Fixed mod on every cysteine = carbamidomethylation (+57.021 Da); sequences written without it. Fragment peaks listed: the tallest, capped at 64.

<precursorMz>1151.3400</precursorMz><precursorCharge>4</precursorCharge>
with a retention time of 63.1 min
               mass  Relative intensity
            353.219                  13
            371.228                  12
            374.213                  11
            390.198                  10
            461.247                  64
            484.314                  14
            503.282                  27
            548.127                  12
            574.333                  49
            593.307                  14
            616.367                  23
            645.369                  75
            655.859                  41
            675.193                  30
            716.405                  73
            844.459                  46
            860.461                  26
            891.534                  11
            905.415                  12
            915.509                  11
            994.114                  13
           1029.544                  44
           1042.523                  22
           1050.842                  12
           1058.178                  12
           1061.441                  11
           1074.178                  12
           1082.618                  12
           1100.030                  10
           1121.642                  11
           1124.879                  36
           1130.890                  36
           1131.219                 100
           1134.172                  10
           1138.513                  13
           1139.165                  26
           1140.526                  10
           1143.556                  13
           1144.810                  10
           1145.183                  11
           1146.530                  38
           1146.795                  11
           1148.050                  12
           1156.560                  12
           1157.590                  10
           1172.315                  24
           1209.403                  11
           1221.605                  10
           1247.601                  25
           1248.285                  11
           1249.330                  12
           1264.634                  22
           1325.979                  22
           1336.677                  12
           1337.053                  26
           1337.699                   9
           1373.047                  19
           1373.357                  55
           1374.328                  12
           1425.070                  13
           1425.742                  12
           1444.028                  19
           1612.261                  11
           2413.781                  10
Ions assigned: [(374.213, "y3 +QAR"), (461.247, "y4 +S"), (574.333, "y5 +L"), (645.369, "y6 +A"), (716.405, "y7 +A"), (844.459, "y8 +Q"), (915.509, "y9 +A"), (1029.544, "y10 +N"), (655.859, "y13^2 +PAL"), (1042.523, "y20^2"), (1100.030, "y21^2 +D"), (1156.560, "y22^2 +L"), (371.228, "b3 +(carb)-TIL"), (484.314, "b4 +L"), (1148.050, "y22-17^2"), (353.219, "b3-18"), (1121.642, "b9-18")]
Proposed sequence: (carb)-TILLQDKQRKIYCVACQELDSDVDKDNPALNAQAALSQAR - probable, 90%
Mods: carbamylation on the N-terminus | Formula: C193H321N59O67S2 | Calculated monoisotopic mass: 4601.2966 Da | Explained intensity: 37% | From protein: Protein ZNRD2 (ZNRD2, O60232) | Order not shown by the fragments: T1-L3, Q5-E18, S21-N27, P28-L30, Q38-R40

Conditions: Source species: Homo sapiens. Acquired with HCD fragmentation.